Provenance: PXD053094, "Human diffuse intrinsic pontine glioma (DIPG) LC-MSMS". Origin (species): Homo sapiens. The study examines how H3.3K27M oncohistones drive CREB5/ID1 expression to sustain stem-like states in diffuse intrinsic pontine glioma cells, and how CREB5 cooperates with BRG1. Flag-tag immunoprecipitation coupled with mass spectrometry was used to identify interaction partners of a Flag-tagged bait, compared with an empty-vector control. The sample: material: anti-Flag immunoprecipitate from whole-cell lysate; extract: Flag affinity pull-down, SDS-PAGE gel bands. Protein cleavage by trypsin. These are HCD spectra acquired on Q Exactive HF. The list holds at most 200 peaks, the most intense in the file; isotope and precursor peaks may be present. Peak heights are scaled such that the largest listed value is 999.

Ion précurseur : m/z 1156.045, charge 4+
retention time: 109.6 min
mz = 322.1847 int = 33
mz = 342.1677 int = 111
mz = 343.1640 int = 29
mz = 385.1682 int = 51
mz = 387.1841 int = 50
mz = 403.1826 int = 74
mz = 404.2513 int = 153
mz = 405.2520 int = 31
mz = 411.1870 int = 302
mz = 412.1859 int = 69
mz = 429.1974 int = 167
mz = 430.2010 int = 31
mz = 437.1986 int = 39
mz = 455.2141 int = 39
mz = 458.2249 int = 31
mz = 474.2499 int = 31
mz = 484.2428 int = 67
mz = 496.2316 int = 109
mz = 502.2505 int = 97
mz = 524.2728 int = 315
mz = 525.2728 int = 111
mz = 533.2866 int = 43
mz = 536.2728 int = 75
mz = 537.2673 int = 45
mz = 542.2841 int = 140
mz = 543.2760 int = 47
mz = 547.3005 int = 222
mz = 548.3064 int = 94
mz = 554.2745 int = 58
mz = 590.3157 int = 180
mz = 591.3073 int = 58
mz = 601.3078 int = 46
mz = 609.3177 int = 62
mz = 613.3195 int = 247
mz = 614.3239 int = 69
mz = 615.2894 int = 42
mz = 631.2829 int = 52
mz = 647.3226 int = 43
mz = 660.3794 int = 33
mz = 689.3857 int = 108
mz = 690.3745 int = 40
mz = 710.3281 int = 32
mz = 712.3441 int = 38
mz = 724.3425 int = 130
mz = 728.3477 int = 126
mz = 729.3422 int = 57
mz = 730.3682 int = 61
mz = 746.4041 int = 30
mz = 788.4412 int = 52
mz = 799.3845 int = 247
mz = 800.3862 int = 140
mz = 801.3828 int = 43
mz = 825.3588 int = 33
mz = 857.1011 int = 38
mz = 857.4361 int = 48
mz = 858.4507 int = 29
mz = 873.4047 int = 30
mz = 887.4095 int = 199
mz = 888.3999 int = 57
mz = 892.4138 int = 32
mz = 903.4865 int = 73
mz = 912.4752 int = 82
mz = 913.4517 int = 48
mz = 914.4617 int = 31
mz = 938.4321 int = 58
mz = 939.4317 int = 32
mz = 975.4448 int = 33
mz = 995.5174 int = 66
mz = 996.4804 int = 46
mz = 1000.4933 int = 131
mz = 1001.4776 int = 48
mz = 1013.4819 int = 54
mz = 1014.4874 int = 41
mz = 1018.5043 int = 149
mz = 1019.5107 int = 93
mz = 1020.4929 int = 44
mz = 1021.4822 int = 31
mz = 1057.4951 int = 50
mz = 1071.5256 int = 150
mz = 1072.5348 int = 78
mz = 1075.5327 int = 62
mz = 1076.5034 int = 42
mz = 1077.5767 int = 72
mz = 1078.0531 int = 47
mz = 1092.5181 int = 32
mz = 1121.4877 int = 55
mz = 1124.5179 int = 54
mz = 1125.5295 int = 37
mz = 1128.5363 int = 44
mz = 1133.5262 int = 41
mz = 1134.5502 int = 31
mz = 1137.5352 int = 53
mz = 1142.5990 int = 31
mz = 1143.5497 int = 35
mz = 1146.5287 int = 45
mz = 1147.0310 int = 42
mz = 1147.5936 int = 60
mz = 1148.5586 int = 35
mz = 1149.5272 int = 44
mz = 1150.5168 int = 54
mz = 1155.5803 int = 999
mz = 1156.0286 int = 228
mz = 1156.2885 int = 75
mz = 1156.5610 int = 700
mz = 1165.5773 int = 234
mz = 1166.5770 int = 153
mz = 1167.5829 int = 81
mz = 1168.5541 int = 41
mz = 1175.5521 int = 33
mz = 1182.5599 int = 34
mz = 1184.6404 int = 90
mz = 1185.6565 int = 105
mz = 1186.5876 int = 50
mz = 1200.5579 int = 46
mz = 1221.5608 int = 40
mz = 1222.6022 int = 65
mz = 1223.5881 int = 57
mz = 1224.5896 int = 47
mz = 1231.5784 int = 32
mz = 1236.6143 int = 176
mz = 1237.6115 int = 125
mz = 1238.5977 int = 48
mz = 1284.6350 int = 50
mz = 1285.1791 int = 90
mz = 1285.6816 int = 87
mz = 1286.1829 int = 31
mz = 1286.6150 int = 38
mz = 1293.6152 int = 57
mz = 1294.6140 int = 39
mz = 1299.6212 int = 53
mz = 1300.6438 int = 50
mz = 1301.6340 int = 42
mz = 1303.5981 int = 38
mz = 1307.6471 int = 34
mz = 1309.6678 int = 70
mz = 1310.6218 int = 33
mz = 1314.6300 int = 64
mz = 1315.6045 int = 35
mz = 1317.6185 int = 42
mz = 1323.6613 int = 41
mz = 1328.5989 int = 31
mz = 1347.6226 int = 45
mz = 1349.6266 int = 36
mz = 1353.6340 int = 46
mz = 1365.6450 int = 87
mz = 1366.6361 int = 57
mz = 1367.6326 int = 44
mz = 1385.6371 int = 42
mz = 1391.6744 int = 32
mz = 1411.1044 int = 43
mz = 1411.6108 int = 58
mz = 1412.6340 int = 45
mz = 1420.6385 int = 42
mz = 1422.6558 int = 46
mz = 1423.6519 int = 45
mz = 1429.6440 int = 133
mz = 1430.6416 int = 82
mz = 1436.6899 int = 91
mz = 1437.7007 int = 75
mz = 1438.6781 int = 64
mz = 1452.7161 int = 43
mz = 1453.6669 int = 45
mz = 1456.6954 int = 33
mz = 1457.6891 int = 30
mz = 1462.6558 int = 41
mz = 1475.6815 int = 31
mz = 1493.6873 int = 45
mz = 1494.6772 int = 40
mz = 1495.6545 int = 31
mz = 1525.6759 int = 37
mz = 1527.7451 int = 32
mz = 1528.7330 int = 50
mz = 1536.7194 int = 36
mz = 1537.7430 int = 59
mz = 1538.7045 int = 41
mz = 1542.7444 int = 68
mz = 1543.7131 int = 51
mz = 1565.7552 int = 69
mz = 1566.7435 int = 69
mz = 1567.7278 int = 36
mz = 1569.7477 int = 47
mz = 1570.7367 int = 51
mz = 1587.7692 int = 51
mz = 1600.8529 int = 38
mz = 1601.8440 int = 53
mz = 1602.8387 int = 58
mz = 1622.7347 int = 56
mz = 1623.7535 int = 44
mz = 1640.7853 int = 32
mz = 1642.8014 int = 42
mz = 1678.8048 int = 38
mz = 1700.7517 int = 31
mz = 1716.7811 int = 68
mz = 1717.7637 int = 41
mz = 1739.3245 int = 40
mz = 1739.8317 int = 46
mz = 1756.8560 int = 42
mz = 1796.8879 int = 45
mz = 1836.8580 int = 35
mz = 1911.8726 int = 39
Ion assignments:
322.1847: y2
496.2316: y3
609.3177: y4
724.3425: y5
887.4095: y6
1000.4933: y7
1071.5256: y8
536.2728: y8^2
1200.5579: y9
1314.6300: y10
1429.6440: y11
1542.7444: y12
1149.5272: y28^3
403.1826: b4
502.2505: b5
601.3078: b6
730.3682: b7
1175.5521: b11
591.3073: y4-18
1182.5599: y9-18
1412.6340: y11-17
1525.6759: y12-17
385.1682: b4-18
484.2428: b5-18
712.3441: b7-18
1587.7692: b28-18^2
343.1640: int(VEN)
1072.5348: y8+i
1430.6416: y11+i
Peptide call: VSDTVVEPYNATLSIHQLVENTDETYC[Carbamidomethyl]IDNEALYDIC[Propionamide]FR
Estimated confidence: 0.40
Neutral mass: 4620.151 Da